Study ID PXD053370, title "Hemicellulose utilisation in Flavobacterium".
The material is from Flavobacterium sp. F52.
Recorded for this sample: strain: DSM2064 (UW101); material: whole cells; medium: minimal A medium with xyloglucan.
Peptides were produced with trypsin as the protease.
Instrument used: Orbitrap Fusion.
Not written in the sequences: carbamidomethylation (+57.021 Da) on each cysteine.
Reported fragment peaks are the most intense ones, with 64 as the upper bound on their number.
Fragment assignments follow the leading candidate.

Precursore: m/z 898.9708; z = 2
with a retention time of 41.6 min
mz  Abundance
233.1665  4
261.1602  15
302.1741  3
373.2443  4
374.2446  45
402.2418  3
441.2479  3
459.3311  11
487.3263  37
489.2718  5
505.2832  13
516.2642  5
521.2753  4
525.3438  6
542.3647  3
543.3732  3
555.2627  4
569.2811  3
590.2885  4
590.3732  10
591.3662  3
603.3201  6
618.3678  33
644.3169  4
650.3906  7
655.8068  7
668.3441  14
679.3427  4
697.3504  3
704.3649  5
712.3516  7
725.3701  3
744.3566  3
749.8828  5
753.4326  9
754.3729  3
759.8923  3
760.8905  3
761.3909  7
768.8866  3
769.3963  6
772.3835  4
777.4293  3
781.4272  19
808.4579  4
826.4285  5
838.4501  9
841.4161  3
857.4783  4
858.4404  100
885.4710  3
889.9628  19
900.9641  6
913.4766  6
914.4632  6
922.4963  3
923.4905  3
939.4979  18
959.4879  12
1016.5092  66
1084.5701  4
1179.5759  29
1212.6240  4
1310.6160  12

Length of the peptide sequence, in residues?
The peptide has 17 residues.

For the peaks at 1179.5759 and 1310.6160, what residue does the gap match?
It works out to 131.0401, which fits methionine (M) (residue mass 131.0405).

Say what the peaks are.
y4	402.2418
y5	489.2718
y6	603.3201
y7	704.3649
y8	761.3909
y9	858.4404
y10	959.4879
y11	1016.5092
y12	1179.5759
y12(2+)	590.2885
y13	1310.6160
y13(2+)	655.8068
y14(2+)	712.3516
y15(2+)	768.8866
b2	261.1602
b3	374.2446
b4	487.3263
b5	618.3678
b6	781.4272
b7	838.4501
b8	939.4979
y8-NH3	744.3566
y9-NH3	841.4161
y15-H2O(2+)	759.8923
a2	233.1665
a4	459.3311
a5	590.3732
a6	753.4326
parent-H2O(2+)	889.9628
LLMY internal	521.2753

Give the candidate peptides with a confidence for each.
FLLLMYGTPGTNSGAVR (99%)
Likely co-fragmented peptide: TSIVDAGAGIGLNSTFFK, 2+, precursor 899.46. Ions: y3 441.2479, b5 516.2642, b9 772.3835, b10 885.4710, y8 913.4766